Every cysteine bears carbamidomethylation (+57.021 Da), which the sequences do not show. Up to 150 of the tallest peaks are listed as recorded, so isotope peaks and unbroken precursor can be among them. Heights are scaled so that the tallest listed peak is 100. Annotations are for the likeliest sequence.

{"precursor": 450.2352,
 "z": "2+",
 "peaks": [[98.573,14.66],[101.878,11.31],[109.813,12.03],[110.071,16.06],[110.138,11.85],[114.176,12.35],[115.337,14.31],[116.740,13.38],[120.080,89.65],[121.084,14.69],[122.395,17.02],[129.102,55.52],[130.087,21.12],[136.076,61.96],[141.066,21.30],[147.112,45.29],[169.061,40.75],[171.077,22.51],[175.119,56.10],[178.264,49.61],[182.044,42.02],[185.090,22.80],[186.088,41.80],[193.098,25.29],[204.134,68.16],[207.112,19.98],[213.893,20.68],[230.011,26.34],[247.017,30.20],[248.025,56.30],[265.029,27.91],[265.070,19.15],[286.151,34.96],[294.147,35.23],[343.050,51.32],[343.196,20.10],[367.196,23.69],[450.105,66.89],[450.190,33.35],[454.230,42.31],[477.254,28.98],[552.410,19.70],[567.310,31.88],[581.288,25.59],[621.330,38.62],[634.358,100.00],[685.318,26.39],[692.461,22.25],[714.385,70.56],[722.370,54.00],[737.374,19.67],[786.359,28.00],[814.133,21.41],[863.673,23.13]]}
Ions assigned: 147.112 = y1 +K, 204.134 = y2 +G, 367.196 = y3 +Y, 454.230 = y4 +S, 567.310 = y5 +I, 714.385 = y6 +F, 186.088 = b2 +GQ, 129.102 = y1-H2O, 130.087 = y1-NH3, 169.061 = b2-NH3, 120.080 = immonium F, 136.076 = immonium Y, 121.084 = immonium F 13C
Interpretation: GQFISYGK
P(correct): 99%
PTMs: none
Elemental formula: C42H62N10O12
Share of listed intensity explained: 33%
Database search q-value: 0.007
Taxon: Drosophila melanogaster
Stretches of unproven order: G1-Q2

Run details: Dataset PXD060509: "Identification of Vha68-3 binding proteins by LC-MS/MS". The sample was taken from Drosophila melanogaster. Recorded for this sample: strain: S2 cell line; material: cells; extract: anti-HA immunoprecipitate, in-gel digest. The enzyme used for digestion was trypsin. The instrument was Orbitrap Fusion Lumos. These are deconvoluted peaks, so an ion of higher charge, the precursor included, can appear at its 1+ m/z.